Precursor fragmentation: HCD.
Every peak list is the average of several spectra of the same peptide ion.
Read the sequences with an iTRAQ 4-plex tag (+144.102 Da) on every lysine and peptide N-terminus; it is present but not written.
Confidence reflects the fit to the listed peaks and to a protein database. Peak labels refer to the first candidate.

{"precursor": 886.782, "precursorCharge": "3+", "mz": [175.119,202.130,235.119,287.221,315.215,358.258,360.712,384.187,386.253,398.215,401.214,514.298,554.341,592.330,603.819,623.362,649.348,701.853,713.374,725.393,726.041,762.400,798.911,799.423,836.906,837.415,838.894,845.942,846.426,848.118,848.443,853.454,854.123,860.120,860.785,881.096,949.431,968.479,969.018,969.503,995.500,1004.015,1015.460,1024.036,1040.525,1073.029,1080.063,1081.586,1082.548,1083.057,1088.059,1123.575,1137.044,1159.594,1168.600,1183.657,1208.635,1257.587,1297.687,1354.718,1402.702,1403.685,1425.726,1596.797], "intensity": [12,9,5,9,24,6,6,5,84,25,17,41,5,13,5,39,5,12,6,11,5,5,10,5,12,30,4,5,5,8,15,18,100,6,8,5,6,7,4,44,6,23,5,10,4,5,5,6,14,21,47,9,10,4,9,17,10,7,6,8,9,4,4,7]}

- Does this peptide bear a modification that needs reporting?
  Yes, list phosphorylation on S6.

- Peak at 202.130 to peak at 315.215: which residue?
  The residue mass of leucine or isoleucine (L/I) is 113.084, which matches the gap of 113.085.

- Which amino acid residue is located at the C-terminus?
  R, arginine.

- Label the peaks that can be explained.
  {"175.119": "y1", "401.214": "y3", "514.298": "y4", "1183.657": "y9", "592.330": "y9^2+", "1297.687": "y10", "649.348": "y10^2+", "1354.718": "y11", "713.374": "y12^2+", "798.911": "y14^2+", "969.503": "y17^2+", "1137.044": "y20^2+", "202.130": "b1", "315.215": "b2", "386.253": "b3", "554.341": "b5", "949.431": "b8", "1073.029": "b19^2+", "384.187": "y3-NH3", "1004.015": "y18-H3PO4^2+", "1088.059": "y20-H3PO4^2+", "1123.575": "y21-H3PO4^2+", "623.362": "b6-H3PO4", "1024.036": "b19-H3PO4^2+", "287.221": "a2", "358.258": "a3", "854.123": "p-H3PO4^3+", "881.096": "p-NH3^3+", "799.423": "y14^2+ M+1"}

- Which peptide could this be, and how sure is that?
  {"GIAPAS[Phospho]PMLGNAGNPNKADIPER": "99%"}

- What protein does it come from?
  MAP/microtubule affinity-regulating kinase 3 (Mark3, Q03141), residues 464 to 486.

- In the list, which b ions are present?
  b1, b2, b3, b5, b8 and b19.

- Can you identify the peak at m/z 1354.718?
  Assignment for m/z 1354.718: y11, i.e. the last 11 residues (GNPNKADIPER), charge 1+.

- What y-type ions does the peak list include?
  y1, y3, y4, y9, y10, y11, y12, y14, y17 and y20.